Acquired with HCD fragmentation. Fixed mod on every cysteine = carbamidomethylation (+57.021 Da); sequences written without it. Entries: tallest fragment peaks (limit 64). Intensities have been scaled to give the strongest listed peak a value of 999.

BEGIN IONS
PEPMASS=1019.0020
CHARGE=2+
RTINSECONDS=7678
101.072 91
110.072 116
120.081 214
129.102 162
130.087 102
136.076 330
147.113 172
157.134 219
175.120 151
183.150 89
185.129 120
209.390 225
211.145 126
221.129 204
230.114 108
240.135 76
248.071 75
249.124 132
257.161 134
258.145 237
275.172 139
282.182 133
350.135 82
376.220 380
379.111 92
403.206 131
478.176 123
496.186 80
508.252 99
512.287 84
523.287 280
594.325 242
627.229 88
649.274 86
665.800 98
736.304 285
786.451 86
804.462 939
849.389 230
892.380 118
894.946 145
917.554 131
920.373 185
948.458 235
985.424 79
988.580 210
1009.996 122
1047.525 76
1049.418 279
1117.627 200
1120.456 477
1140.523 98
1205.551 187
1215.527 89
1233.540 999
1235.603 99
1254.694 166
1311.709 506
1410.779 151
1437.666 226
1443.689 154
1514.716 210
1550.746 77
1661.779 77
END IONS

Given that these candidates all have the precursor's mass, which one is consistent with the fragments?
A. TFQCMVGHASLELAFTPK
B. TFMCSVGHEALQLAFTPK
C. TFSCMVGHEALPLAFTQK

Answer: C
Matching the b and y ions to the spectrum gives 3 for A, 15 for B and 24 for C.

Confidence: 99%
Ions assigned: y1 at 147.113; y2 at 275.172; y3 at 376.220; y4 at 523.287; y5 at 594.325; y7 at 804.462; y8 at 917.554; y9 at 988.580; y10 at 1117.627; y11 at 1254.694; y12 at 1311.709; y13 at 1410.779; y16^2 at 894.946; b2 at 249.124; b4 at 496.186; b5 at 627.229; b8 at 920.373; b9 at 1049.418; b10 at 1120.456; b11 at 1233.540; b12^2 at 665.800; b13 at 1443.689; b14 at 1514.716; b15 at 1661.779; y1-H2O at 129.102; y1-NH3 at 130.087; y2-H2O at 257.161; y2-NH3 at 258.145; y7-H2O at 786.451; b4-H2O at 478.176; b11-H2O at 1215.527; a2 at 221.129; a8 at 892.380; a11 at 1205.551; prec-H2O^2 at 1009.996; int AL-CO at 157.134; int LP-CO at 183.150; int AL at 185.129; int LP at 211.145; int TQ at 230.114; int SC at 248.071; int ALP at 282.182; int SCM at 379.111; imm Q at 101.072; imm H at 110.072; imm F at 120.081